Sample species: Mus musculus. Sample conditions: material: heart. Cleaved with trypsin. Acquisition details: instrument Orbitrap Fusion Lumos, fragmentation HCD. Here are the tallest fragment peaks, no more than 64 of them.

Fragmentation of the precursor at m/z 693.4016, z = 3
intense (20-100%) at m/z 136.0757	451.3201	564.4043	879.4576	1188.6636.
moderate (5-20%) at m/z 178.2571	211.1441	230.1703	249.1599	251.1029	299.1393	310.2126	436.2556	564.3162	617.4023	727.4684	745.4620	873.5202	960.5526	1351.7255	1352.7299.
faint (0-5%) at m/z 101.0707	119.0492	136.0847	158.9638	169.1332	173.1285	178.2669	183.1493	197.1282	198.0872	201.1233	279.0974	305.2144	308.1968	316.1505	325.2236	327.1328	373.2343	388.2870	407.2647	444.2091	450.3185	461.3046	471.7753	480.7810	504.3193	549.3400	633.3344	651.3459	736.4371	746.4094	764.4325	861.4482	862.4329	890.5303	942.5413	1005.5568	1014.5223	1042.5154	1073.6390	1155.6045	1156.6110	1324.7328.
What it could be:
1) LPVPPLQQSLDYYLK(tmtpro) - 98%
Elemental formula: C93[13C]7H157N19[15N]2O26
Mass error: +2.2 ppm
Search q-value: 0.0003
Protein: Carnitine O-acetyltransferase (Crat, P47934)
Position in protein: 38-52
Neutral mass: 2077.183 Da
Fragment annotation: {"136.0757": "imm(Y)", "451.3201": "y1+", "564.4043": "y2+", "1188.6636": "b11+", "727.4684": "y3+", "211.1441": "b2+", "436.2556": "int(PPLQ)", "745.4620": "b7+", "310.2126": "b3+", "617.4023": "b6+", "1352.7299": "b12+ isotope", "873.5202": "b8+", "299.1393": "int(YY-CO)", "564.3162": "int(PPLQQ)", "1351.7255": "b12+", "960.5526": "b9+", "251.1029": "int(DY-CO)", "308.1968": "int(PPL)", "890.5303": "y4+", "942.5413": "b9-H2O+", "316.1505": "int(SLD)", "305.2144": "tag ion", "183.1493": "a2+", "651.3459": "int(PPLQQS)", "201.1233": "int(SL)", "504.3193": "b5+", "1005.5568": "y5+", "407.2647": "b4+", "173.1285": "int(SL-CO)", "169.1332": "int(PV-CO)", "1073.6390": "b10+", "197.1282": "int(PV)", "279.0974": "int(DY)", "327.1328": "int(YY)", "444.2091": "int(QSLD)", "101.0707": "imm(Q)"}